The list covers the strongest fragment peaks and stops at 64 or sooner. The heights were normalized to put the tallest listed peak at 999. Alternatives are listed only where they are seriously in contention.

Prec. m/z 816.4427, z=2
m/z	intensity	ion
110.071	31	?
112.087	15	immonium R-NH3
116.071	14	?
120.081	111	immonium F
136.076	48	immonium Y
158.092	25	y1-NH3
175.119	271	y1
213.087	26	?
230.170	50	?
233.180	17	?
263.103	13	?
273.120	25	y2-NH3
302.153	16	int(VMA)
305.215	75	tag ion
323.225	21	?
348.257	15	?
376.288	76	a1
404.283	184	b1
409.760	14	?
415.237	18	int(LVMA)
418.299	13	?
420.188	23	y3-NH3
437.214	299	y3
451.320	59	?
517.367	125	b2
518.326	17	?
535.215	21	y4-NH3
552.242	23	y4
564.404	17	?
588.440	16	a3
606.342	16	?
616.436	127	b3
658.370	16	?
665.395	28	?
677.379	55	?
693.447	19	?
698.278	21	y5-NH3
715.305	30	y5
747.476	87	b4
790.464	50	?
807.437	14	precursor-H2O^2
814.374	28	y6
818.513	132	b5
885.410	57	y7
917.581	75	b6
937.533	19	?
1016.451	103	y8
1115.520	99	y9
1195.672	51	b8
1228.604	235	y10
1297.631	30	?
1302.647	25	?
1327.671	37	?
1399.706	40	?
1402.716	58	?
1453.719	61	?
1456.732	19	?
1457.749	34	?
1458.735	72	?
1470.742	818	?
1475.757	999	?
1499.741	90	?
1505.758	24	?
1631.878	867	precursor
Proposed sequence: (tmtpro)-VLVMAVYDFDR (prob. 0.99)
Modifications: a TMTpro tag on the N-terminus
Formula: C69[13C]7H119N15[15N]2O20S
Theoretical neutral mass: 1630.8714 Da
Cleavages seen: 9 of 10
Source protein: Synaptotagmin-5 (Syt5, P47861)
Protein positions: 190-200
Neutral mass: 1630.871 Da
Order taken from the database: F9-D10

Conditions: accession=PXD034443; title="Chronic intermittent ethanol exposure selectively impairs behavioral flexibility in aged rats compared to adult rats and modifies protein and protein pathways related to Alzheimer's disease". This one is from Rattus norvegicus. Experimental condition: material: hippocampus; time: young adult (8 weeks old at start); tmt mix: ethanol gavage and water gavage rats; fraction: 12. Proteins were proteolysed with trypsin. Spectrometer: Q Exactive HF.